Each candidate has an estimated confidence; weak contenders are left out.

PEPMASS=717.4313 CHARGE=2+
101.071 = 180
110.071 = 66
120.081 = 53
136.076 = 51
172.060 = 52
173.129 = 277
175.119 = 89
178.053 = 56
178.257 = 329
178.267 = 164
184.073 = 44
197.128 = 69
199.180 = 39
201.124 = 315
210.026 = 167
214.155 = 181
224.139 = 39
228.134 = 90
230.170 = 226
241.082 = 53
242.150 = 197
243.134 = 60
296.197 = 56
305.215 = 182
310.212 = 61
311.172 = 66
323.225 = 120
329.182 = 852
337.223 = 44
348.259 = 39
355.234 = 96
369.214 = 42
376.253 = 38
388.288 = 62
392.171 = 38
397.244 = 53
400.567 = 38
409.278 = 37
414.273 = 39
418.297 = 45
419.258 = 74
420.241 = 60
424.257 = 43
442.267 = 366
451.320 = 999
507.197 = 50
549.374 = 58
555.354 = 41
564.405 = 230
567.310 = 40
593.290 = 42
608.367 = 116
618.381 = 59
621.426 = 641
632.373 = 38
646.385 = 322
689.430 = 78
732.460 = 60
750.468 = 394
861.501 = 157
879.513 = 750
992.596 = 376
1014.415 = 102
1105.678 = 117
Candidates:
  TVQLIEEGIK[TMTpro] (near certain, 99%)
Calculated mass: 1432.8462 Da | Precursor error: +1.3 ppm | Share of listed intensity explained: 69% | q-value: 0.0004 | Protein match: Beta-mannosidase (Manba, Q8K2I4) | Taxon: Mus musculus | Measured neutral mass: 1432.848 Da
Labelled peaks:
101.07,immonium Q
173.13,a2
201.12,b2
214.16,int(QL-CO)
228.13,int(VQ)
242.15,int(QL)
243.13,int(IE)
305.22,tag ion
311.17,b3-H2O
329.18,b3
355.23,int(QLI)
414.27,a4
424.26,b4-H2O
442.27,b4
451.32,y1
555.35,b5
564.41,y2
608.37,y8-H2O++
621.43,y3
732.46,y4-H2O
750.47,y4
861.50,y5-H2O
879.51,y5
992.60,y6
1105.68,y7

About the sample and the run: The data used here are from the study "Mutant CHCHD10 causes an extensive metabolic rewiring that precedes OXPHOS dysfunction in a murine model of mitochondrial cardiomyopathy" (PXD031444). Organism of origin: Mus musculus. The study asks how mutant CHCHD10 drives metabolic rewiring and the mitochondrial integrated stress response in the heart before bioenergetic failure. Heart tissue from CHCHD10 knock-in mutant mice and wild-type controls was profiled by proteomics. Sample conditions: material: heart. Cleavage enzyme: trypsin. MS instrument: Orbitrap Fusion Lumos | fragmentation: HCD.